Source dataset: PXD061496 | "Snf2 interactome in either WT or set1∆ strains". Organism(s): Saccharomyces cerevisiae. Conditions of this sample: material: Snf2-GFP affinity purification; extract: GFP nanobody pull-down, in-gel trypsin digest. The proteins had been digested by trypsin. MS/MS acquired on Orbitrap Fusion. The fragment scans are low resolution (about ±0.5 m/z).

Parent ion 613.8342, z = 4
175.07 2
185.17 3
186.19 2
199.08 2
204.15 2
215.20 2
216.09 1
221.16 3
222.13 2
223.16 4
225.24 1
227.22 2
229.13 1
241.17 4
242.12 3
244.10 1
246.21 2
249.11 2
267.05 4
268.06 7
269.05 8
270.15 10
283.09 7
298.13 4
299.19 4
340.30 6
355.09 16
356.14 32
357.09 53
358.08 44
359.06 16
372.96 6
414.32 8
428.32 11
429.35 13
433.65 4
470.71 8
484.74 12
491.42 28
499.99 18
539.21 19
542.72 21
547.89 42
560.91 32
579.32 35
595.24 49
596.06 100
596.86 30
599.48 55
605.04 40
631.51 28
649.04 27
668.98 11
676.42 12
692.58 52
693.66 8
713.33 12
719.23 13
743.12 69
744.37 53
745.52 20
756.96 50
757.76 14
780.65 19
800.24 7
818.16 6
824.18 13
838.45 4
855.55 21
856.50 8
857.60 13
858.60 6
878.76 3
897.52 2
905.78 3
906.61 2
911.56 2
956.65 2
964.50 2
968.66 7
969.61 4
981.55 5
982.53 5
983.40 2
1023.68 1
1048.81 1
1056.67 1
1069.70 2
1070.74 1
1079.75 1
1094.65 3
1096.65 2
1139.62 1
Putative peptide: IALQDKE[+57.0215]ITSVLSNLHESNKR (prob. 0.45); else IALQDK[+57.0215]EITSVLSNLHESNKR (prob. 0.15); else IALQD[+57.0215]KEITSVLSNLHESNKR (prob. 0.10)
Ion assignments (first sequence):
ion	m/z
b2	185.17
a3	270.15
b3	298.13
b7^2	428.32
b8^2	484.74
y9^2	542.72
y10^2	599.48
y11^2	649.04
y12^2	692.58
y18^3 or b13-H2O^2	719.23
y13^2	743.12
y19^3	756.96
y20^3	780.65
b7-NH3	838.45
b7	855.55
b7 M+1	856.50
y16^2	956.65
b8	968.66
b8 M+1	969.61